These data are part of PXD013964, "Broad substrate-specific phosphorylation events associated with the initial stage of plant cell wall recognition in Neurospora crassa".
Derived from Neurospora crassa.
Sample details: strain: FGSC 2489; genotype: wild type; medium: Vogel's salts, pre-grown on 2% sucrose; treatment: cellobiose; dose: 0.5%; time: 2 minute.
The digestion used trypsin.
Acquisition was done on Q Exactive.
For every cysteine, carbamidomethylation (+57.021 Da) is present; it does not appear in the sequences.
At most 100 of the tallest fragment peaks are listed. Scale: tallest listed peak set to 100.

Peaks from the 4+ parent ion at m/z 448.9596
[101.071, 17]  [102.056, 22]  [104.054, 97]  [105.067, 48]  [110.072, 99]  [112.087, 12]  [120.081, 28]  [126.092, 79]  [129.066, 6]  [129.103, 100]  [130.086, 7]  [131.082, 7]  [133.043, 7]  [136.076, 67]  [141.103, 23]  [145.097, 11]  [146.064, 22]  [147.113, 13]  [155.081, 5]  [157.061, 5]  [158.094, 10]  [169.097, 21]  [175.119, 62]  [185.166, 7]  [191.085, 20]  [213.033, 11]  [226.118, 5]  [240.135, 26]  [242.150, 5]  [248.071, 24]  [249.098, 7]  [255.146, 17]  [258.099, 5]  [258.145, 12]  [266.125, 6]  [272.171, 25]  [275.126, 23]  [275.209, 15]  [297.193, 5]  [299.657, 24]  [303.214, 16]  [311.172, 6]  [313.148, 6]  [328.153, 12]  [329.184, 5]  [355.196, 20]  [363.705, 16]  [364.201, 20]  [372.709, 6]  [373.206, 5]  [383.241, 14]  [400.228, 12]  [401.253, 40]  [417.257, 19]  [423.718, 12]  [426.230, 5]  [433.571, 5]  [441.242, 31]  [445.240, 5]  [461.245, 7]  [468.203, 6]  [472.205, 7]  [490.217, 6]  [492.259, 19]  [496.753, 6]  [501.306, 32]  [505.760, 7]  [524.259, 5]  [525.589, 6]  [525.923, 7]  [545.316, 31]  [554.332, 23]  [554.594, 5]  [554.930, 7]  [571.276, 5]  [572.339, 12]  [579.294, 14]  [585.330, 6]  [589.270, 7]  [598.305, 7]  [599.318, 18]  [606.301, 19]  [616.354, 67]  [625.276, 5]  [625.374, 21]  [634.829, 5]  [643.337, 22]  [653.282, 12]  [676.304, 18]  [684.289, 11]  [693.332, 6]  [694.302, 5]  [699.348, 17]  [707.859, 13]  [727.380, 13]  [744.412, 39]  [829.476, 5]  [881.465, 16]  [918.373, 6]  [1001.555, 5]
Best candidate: MSCEKFEHQAQNKR [0.99]
Modified residues: only the fixed ones
Matched intensity: 40%
Backbone bonds with an ion: 13 of 13
Protein: Small ribosomal subunit protein mS35 (rsm24, Q1K5Z0)
Species: Neurospora crassa
Explained peaks: {"175.119": "y1", "303.214": "y2", "417.257": "y3", "545.316": "y4", "616.354": "y5", "744.412": "y6", "372.709": "y6++", "881.465": "y7", "441.242": "y7++", "505.760": "y8++", "579.294": "y9++", "643.337": "y10++", "707.859": "y11++", "525.589": "y12+++", "554.594": "y13+++", "158.094": "y1-NH3", "400.228": "y3-NH3", "727.380": "y6-NH3", "496.753": "y8-H2O++", "634.829": "y10-NH3++", "699.348": "y11-NH3++", "191.085": "a2", "101.071": "Imm-Q", "102.056": "Imm-E", "104.054": "Imm-M", "110.072": "Imm-H", "112.087": "Imm-R-NH3", "120.081": "Imm-F", "133.043": "Imm-C(cam)", "525.923": "y12+++ iso1", "554.930": "y13+++ iso1"}